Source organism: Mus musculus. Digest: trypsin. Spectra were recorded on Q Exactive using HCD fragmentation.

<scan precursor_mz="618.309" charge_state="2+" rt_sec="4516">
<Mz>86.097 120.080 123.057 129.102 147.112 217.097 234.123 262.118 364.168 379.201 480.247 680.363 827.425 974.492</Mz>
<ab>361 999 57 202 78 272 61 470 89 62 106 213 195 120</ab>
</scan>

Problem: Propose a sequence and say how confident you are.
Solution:
1) FNFFTVTMTK 99%

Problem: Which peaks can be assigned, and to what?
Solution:
120.08 → imm. F
262.12 → b2+
680.36 → y6+
129.10 → y1-H2O+
827.43 → y7+
974.49 → y8+
480.25 → y4+
147.11 → y1+
379.20 → y3+
234.12 → a2+

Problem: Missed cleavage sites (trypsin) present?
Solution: The peptide contains none.